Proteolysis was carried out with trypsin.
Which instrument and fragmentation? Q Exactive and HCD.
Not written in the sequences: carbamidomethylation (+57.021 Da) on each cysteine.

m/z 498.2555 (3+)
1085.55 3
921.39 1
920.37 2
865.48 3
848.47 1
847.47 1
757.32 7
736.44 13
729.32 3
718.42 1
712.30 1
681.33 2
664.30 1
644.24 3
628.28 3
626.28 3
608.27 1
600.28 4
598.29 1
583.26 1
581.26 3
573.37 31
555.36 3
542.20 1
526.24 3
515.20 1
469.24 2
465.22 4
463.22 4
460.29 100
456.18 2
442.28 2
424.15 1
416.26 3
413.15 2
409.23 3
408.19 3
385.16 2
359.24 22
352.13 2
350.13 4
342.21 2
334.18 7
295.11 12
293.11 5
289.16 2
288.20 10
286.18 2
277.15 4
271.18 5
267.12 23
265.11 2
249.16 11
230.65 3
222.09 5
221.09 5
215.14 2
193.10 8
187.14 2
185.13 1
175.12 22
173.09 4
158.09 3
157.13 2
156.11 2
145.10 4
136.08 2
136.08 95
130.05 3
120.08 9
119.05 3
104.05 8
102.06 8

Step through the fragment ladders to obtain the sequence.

The precursor at m/z 498.2555 with charge 3+ has a neutral mass of 1491.745 Da.

y series, C-terminal residue first, counted from water plus a proton (19.018):
y1 175.12: +156.10 = R
y2 288.20: +113.08 = L/I
y3 359.24: +71.04 = A
y4 460.29: +101.05 = T
y5 573.37: +113.08 = L/I
y6 736.44: +163.07 = Y
y7 865.48: +129.04 = E
y9 1085.55: +220.07 = a gap that may be G + Y (this step gives no order)
Mass difference, last y ion to MH+: 407.20 = an open gap

b ladder, read from the N-terminal end, beginning with a proton (1.007):
b2 295.11: +294.10 = a gap that may be F + M(+15.99), or M + Y (this step gives no order)
b3 408.19: +113.08 = L/I
b4 465.22: +57.03 = G
b5 628.28: +163.06 = Y
b6 757.32: +129.04 = E

Together the steps give [gap 294.10]LGYEYLTALR, with each open stretch written as its mass. Each L may be isoleucine.

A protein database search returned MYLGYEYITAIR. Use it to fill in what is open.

294.10 Da is MY, whose residues add up to 294.104.
Its calculated mass is 1491.743 Da, and the precursor gives 1491.745.

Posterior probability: 0.99
Assigned peaks: E immonium at 102.06; M immonium at 104.05; Y immonium at 136.08; int. TA-CO at 145.10; int. AI-CO at 157.13; y1-NH3 at 158.09; int. TA at 173.09; y1 at 175.12; int. AI at 185.13; int. IT-CO at 187.14; int. GY-CO at 193.10; int. IT at 215.14; int. GY at 221.09; y4²⁺ at 230.65; int. YL-CO at 249.16; a2 at 267.12; y2-NH3 at 271.18; int. YL at 277.15; int. ITA at 286.18; y2 at 288.20; int. YE at 293.11; b2 at 295.11; int. YLG at 334.18; y3-NH3 at 342.21; int. GYE at 350.13; y3 at 359.24; b3 at 408.19; y4-H2O at 442.28; int. YEY at 456.18; y4 at 460.29; int. LGYE at 463.22; b4 at 465.22; y5-H2O at 555.36; y5 at 573.37; a5 at 600.28; b5 at 628.28; y6-H2O at 718.42; a6 at 729.32; y6 at 736.44; b6 at 757.32; y7-H2O at 847.47; y7 at 865.48; y9 at 1085.55